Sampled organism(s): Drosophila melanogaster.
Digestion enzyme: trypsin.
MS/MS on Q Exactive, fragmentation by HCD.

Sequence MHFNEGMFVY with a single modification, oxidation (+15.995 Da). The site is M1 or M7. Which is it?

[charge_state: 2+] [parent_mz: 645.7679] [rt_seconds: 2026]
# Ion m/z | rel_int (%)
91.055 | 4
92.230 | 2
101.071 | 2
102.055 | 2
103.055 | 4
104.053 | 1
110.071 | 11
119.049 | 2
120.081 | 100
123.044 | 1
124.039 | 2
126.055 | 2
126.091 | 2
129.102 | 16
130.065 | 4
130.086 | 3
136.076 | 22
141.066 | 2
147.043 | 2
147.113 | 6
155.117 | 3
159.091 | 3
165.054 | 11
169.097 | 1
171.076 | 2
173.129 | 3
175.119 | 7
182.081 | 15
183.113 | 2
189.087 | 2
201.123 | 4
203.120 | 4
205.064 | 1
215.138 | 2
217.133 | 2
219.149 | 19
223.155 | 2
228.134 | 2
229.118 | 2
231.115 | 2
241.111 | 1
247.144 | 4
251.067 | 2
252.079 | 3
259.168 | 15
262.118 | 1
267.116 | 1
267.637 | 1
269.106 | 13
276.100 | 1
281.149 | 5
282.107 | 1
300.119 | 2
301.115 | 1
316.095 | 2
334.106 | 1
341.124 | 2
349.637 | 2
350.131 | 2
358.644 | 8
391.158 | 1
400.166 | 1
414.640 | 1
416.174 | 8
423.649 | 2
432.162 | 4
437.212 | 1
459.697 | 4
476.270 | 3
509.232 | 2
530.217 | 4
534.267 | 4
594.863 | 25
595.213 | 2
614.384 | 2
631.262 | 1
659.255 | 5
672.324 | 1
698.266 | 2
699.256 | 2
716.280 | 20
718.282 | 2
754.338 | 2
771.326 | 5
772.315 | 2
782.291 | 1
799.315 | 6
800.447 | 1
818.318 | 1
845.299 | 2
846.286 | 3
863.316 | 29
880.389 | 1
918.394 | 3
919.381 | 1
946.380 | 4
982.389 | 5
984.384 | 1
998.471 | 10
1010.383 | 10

The modification is on M7: MHFNEGM(+15.99)FVY. b2 at 269.106, b3 at 416.174 and b6 at 716.280 can be explained by M7 but not by M1.

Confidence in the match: 0.99
Fragment assignments: 120.081 (Imm-F) | 863.316 (b7) | 136.076 (Imm-Y) | 716.280 (b6) | 219.149 (internal FV-CO) | 182.081 (y1) | 269.106 (b2) | 110.071 (Imm-H) | 1010.383 (b8) | 416.174 (b3) | 358.644 (b6²⁺) | 799.315 (b7-CH4SO) | 982.389 (a8) | 281.149 (y2) | 659.255 (b5) | 530.217 (b4) | 432.162 (b7²⁺) | 946.380 (b8-CH4SO) | 247.144 (internal FV) | 846.286 (b7-NH3) | 698.266 (b6-H2O) | 102.055 (Imm-E) | 423.649 (b7-NH3²⁺) | 845.299 (b7-H2O) | 699.256 (b6-NH3) | 350.131 (b6-NH3²⁺) | 316.095 (internal EGM(+15.99)-H2O) | 349.637 (b6-H2O²⁺) | 241.111 (a2) | 262.118 (internal FN) | 205.064 (internal GM(+15.99)) | 391.158 (internal FNE) | 104.053 (Imm-M) | 631.262 (a5) | 334.106 (internal EGM(+15.99)) | 301.115 (internal NEG)